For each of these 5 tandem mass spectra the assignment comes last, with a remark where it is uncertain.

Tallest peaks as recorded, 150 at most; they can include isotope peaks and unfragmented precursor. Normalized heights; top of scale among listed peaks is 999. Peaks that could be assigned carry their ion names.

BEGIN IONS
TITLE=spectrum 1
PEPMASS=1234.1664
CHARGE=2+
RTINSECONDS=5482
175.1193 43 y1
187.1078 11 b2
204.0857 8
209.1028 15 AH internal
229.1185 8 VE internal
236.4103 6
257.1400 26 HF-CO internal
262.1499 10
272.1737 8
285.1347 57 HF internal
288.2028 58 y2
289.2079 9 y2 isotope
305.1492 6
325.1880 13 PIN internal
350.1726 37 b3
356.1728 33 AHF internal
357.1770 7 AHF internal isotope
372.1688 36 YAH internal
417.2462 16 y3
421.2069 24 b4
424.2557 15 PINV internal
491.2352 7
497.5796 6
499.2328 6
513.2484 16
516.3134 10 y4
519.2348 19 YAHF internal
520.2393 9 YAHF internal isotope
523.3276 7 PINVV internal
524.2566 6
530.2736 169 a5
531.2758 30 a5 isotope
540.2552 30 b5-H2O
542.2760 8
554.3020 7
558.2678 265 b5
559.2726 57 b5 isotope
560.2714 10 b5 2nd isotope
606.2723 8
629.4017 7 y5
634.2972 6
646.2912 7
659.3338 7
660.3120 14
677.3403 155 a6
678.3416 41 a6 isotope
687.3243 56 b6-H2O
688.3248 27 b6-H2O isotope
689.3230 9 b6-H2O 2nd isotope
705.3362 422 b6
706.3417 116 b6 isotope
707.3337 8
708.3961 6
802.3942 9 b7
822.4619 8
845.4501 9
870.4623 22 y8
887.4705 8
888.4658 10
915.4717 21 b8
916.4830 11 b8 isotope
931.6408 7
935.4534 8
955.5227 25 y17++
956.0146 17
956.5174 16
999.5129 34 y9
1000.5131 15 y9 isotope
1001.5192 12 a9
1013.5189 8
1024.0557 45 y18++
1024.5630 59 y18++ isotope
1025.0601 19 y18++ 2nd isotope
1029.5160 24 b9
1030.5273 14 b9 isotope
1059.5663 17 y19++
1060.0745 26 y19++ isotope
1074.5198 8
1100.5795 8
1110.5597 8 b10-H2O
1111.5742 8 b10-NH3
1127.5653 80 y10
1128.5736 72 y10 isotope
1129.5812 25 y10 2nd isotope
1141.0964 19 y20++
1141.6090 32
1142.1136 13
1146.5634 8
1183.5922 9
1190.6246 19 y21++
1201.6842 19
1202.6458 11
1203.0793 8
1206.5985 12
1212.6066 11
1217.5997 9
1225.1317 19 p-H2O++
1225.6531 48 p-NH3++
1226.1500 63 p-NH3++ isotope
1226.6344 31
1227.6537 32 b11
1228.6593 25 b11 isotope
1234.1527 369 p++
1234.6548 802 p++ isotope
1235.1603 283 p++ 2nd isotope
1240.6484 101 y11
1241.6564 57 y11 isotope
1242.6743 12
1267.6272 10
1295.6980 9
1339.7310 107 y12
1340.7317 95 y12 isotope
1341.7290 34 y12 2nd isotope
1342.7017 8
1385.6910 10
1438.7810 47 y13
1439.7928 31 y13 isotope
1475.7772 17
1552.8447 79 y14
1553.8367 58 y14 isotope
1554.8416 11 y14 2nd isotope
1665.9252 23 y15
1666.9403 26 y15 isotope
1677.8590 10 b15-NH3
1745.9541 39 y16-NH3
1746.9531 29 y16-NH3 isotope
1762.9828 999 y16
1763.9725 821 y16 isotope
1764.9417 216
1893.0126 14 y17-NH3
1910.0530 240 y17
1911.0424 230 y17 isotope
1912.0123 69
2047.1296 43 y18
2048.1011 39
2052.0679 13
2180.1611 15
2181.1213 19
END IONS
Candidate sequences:
1. SVYAHFPINVVIQEN(-17.03)GSLVEIR [0.35]

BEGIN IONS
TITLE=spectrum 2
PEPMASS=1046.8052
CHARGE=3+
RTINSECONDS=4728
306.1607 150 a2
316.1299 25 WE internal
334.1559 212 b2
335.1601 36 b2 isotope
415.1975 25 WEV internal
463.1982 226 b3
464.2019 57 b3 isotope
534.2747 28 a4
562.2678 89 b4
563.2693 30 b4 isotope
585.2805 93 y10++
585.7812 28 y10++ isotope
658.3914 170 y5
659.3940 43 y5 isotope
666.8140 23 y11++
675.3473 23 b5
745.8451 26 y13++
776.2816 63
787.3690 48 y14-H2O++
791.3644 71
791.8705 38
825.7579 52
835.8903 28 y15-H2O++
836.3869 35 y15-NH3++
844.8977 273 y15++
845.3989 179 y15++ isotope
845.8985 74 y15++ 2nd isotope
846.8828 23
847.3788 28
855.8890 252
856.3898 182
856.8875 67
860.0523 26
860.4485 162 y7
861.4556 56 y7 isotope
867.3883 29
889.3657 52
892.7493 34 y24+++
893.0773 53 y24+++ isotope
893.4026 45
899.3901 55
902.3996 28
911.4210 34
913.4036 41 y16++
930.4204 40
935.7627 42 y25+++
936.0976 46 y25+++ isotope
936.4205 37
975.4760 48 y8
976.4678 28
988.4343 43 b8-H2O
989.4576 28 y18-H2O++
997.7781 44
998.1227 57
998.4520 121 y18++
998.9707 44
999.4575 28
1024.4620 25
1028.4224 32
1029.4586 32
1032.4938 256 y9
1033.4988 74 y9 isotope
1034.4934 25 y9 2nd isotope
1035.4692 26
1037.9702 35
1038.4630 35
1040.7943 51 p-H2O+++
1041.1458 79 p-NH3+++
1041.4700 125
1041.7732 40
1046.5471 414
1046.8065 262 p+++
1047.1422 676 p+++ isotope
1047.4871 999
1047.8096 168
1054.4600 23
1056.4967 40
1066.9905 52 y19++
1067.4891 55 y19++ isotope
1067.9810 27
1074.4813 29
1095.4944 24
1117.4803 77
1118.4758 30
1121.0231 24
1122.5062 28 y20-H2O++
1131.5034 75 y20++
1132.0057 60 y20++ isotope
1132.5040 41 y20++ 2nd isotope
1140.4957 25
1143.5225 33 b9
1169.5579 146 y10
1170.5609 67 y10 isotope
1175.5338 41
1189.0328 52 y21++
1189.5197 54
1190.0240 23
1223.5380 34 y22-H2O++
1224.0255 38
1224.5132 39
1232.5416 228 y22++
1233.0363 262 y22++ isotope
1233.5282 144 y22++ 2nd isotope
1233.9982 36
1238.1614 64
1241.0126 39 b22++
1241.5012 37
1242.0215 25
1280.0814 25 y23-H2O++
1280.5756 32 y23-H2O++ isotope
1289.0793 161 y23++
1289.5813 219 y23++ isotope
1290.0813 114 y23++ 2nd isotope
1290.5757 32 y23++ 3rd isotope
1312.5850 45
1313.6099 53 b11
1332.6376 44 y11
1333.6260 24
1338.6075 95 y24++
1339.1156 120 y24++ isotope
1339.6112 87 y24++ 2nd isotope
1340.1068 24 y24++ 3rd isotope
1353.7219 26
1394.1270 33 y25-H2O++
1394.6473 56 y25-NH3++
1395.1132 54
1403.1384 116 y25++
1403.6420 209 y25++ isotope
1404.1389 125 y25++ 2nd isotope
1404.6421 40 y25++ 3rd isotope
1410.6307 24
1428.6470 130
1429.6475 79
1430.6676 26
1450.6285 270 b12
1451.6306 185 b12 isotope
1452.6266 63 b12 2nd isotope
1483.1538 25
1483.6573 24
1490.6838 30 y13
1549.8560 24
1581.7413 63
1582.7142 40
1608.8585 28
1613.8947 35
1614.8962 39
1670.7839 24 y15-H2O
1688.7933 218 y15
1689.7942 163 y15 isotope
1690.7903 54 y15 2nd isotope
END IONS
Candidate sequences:
1. FWEVISDEHGIDPTGTYHGDSDLQLER with a sodium ion in place of a proton (+21.982 Da); the site is not settled [0.90]

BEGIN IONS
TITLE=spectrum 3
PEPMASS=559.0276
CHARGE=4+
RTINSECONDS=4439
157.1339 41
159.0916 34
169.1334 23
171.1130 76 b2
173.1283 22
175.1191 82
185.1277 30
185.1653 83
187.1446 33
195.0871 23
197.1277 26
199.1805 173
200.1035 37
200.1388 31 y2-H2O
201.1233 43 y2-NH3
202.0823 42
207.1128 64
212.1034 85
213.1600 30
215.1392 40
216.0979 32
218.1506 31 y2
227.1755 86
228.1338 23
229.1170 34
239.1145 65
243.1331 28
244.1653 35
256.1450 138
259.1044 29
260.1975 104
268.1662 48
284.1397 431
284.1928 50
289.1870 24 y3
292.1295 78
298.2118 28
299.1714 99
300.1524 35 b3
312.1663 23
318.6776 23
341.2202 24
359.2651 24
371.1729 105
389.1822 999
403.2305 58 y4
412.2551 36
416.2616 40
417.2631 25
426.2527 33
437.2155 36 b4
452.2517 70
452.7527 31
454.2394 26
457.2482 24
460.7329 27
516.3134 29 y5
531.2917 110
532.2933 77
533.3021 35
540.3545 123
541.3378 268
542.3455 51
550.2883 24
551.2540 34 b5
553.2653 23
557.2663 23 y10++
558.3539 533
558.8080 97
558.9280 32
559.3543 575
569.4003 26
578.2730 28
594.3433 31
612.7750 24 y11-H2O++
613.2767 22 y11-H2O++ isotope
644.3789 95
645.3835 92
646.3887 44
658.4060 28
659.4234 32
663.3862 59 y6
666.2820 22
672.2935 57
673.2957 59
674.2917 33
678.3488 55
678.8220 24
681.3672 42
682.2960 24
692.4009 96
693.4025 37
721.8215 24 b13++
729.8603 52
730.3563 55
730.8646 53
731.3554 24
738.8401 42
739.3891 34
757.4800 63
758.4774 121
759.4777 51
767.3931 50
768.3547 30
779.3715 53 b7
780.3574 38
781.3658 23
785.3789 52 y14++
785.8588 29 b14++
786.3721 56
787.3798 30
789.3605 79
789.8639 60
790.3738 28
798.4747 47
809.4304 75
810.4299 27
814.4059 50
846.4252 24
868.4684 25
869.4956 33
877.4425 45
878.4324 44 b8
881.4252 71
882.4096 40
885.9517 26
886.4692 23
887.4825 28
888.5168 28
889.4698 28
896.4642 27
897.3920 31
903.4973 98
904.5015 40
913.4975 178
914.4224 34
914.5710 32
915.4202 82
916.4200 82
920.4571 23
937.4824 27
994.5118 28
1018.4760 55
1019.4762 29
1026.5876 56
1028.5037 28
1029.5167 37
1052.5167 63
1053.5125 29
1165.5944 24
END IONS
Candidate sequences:
1. LGEHNIDVLEGNEQFINAAK, carrying a sodium ion in place of a proton (+21.982 Da) at an undetermined site [0.40]

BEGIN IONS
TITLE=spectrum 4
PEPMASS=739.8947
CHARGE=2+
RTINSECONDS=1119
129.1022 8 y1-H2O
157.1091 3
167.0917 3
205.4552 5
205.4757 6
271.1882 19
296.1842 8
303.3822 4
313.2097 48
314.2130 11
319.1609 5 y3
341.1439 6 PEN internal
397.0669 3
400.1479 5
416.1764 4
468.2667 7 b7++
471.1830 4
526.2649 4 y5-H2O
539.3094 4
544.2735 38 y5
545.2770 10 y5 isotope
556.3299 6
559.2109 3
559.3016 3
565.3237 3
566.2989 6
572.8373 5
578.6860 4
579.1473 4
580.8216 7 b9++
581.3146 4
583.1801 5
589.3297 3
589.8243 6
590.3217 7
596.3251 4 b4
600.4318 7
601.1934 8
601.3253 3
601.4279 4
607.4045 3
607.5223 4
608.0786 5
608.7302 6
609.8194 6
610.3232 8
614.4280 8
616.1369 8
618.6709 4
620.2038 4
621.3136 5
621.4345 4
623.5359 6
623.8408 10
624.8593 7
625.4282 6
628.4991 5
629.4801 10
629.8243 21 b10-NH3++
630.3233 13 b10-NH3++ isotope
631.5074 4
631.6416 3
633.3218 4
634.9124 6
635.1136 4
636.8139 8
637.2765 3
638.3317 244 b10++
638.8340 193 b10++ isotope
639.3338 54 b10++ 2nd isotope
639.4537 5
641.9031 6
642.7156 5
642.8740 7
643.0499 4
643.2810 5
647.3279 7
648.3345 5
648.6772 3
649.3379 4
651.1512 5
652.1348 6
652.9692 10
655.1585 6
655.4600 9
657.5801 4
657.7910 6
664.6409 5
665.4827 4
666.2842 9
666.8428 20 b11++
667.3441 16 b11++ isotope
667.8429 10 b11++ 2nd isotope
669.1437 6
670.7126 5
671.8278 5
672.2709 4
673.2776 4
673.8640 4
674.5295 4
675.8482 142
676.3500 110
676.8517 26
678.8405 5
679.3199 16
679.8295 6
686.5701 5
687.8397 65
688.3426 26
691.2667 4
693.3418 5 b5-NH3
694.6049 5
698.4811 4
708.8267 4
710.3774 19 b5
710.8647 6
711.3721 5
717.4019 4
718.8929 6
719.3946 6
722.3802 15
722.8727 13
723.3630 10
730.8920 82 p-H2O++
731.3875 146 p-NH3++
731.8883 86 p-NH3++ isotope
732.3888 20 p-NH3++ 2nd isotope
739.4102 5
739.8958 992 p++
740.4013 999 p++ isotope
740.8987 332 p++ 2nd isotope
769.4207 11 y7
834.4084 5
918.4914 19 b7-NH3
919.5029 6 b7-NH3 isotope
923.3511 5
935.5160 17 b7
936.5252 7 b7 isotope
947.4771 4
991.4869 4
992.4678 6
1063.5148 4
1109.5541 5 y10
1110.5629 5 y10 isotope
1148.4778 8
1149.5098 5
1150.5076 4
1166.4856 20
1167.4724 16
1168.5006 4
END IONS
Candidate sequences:
1. (+57.02)-RRPENPKPQDGK [0.25]

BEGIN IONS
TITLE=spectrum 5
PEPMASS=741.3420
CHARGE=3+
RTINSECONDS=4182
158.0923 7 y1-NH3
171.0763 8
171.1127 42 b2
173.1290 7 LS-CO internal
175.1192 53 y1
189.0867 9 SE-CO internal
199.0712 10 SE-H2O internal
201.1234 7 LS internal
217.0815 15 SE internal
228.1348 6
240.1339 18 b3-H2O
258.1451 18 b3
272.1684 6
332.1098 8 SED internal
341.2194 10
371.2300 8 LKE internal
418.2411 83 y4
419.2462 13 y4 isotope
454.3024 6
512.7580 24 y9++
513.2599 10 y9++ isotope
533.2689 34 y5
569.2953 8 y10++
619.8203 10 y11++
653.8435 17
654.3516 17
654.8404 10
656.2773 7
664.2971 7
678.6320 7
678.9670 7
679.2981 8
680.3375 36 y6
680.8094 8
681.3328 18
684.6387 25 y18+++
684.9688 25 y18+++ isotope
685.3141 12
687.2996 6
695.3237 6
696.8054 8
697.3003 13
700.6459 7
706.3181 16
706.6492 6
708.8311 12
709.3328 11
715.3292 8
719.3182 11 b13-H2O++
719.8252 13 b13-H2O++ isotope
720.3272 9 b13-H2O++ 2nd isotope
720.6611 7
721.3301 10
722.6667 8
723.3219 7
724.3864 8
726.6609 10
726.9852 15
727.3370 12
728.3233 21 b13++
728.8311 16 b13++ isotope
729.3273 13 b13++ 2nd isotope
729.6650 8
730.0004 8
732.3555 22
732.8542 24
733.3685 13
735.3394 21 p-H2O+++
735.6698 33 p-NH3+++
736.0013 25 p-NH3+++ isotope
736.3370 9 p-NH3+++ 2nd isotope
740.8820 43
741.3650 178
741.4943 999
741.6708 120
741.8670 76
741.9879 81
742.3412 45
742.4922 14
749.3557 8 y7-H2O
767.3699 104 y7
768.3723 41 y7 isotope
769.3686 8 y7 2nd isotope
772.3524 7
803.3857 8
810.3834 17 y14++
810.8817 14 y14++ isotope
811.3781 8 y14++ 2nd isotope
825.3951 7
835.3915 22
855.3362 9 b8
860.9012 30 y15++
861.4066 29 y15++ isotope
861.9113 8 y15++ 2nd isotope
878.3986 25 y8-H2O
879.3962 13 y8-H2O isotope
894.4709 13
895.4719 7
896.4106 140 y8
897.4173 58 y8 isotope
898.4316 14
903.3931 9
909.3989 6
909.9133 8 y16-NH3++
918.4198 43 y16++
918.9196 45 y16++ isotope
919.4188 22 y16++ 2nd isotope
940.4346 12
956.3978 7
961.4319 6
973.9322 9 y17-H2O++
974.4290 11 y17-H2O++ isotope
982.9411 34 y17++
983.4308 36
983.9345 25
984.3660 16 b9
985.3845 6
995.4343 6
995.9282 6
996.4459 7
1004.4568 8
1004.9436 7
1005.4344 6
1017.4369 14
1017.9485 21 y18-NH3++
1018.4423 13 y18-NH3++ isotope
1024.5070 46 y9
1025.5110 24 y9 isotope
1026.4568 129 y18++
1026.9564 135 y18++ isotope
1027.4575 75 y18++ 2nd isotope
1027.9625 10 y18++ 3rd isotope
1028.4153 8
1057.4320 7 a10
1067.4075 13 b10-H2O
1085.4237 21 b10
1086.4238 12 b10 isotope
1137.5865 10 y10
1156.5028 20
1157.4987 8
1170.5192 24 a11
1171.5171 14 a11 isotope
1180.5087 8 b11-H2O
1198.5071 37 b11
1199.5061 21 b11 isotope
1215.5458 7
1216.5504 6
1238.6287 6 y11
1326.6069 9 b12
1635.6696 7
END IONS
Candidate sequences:
1. GLSEDTTEETLKESFDGSVR plus a sodium ion in place of a proton (+21.982 Da), site not determined [0.90]

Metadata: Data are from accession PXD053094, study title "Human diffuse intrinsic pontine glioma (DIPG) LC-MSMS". The sample was sourced from Homo sapiens. Recorded for this sample: material: anti-Flag immunoprecipitate from whole-cell lysate; extract: Flag affinity pull-down, SDS-PAGE gel bands. Protein cleavage by trypsin. Spectra were acquired by HCD fragmentation; the instrument was Q Exactive HF.